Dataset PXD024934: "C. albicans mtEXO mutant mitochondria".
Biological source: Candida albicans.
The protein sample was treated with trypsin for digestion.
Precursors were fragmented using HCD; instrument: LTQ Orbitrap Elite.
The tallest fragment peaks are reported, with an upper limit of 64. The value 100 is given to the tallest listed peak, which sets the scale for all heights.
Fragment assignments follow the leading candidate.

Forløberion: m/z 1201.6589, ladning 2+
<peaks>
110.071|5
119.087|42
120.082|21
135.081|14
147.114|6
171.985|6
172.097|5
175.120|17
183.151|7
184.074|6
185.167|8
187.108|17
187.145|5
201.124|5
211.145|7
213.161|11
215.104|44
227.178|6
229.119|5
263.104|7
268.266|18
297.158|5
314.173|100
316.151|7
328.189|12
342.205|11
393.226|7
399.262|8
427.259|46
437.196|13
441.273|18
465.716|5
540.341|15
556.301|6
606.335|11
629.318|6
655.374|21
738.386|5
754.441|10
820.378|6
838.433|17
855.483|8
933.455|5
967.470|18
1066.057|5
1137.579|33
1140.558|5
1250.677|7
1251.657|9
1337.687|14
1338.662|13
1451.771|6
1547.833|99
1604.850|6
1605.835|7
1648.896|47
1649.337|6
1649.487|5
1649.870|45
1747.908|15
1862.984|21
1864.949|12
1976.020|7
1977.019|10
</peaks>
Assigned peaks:
- y1 +R, 175.120
- y3 +FA, 393.226
- y6 +GGV, 606.335
- y8 +TM, 838.433
- y9 +E, 967.470
- y11 +GI, 1137.579
- y12 +L, 1250.677
- y13 +S, 1337.687
- y15 +PL, 1547.833
- y16 +T, 1648.896
- y18 +DV, 1862.984
- b2 +DV, 215.104
- b3 +V, 314.173
- b4 +L, 427.259
- b5 +L, 540.341
- b6 +D, 655.374
- b7 +V, 754.441
- b8 +T, 855.483
- a2, 187.108
- a4, 399.262
- internal-PL-CO, 183.151
- internal-VL-CO, 185.167
- internal-VT, 201.124
- internal-PL, 211.145
- internal-VL, 213.161
- internal-LL, 227.178
- internal-LD, 229.119
- internal-DVT, 316.151
- internal-LDV, 328.189
- internal-LLD, 342.205
- internal-VLLD, 441.273
- immonium F, 120.082
Peptide matches:
#1 DVVLLDVTPLSLGIETMGGVFAR, very high, 99%
Calculated monoisotopic mass: 2401.2927 Da
Precursor mass error: +4.4 ppm
Bond coverage: 15 of 22
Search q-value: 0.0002
Protein: Heat shock protein SSC1, mitochondrial (SSC1, P83784)
Position in protein: 412-434
Species: Candida albicans